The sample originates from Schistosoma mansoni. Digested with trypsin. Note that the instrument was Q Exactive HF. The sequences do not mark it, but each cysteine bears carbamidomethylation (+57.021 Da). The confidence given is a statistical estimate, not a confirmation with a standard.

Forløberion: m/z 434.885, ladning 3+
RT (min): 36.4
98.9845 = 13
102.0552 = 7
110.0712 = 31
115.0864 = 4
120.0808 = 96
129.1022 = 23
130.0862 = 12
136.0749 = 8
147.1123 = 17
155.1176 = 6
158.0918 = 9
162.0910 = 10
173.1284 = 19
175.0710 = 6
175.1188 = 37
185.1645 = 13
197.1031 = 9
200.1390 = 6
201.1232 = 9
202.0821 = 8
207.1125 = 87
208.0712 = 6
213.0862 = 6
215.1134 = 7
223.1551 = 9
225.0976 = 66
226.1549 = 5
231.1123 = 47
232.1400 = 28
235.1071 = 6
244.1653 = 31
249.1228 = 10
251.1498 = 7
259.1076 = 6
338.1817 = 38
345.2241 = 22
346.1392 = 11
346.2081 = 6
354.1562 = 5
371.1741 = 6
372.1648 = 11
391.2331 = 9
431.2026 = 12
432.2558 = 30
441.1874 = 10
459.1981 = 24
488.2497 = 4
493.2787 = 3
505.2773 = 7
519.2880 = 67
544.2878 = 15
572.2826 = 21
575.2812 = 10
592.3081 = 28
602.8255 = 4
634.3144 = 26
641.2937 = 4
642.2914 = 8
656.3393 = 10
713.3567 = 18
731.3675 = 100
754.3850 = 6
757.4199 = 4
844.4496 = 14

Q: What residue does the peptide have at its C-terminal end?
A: Residue: arginine (R).

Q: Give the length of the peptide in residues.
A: The peptide is 12 residues long.

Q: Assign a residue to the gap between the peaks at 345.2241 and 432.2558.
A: Peak-to-peak difference 87.0317; matches serine (S), residue mass 87.0320.

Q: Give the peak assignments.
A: y7 731.3675 | F immonium 120.0808 | a2 207.1125 | y5 519.2880 | int. SH 225.0976 | int. SHI 338.1817 | y1 175.1188 | H immonium 110.0712 | y4 432.2558 | y2 232.1400 | y6 634.3144 | b4 459.1981 | y3 345.2241 | b5 572.2826 | int. SI-CO 173.1284 | y7-H2O 713.3567 | a5 544.2878 | y8 844.4496 | a4 431.2026 | int. FSH 372.1648 | b4-H2O 441.1874 | int. SH-CO 197.1031 | y1-NH3 158.0918 | int. HI-CO 223.1551 | int. SI 201.1232 | y2-NH3 215.1134 | int. HI 251.1498 | int. PD 213.0862 | b2 235.1071 | int. SS 175.0710 | int. FSH-H2O 354.1562

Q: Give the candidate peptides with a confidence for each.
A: SFSHIPDSSIGR 99%